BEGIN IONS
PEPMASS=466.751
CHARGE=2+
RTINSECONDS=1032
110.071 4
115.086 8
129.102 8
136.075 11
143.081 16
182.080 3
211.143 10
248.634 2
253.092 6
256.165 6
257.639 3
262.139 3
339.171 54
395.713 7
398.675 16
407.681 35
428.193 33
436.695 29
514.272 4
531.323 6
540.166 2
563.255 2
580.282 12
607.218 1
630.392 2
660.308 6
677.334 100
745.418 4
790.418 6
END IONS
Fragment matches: y1 +Y = 182.080, y4 +NRQ = 580.282, y5 +P = 677.334, y5^2 = 339.171, y6 +L = 790.418, y6^2 = 395.713, b2 +AA = 143.081, b3 +L = 256.165, y4-NH3 = 563.255, y5-NH3 = 660.308, a2 = 115.086, internal LP = 211.143, imm(Y) = 136.075
Ranking:
- AALPNRQY (0.99)
Intensity explained: 60%; Bond coverage: 4 of 7; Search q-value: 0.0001; Stretches of unproven order: N5-Q7

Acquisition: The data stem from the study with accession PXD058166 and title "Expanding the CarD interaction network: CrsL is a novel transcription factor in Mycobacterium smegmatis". Sample origin: Mycolicibacterium smegmatis. Sample details: material: cells; genotype: ApeB-FLAG; treatment: anhydrotetracycline induction; dose: 10 ng/mL anhydrotetracycline; time: stationary phase (24 h); medium: Middlebrook 7H9 with 0.2% glycerol and 0.05% Tween 80; extract: anti-FLAG immunoprecipitation eluate. Proteolytic enzyme: trypsin. The measurements used Orbitrap Fusion Lumos as the mass spectrometer and HCD for fragmentation.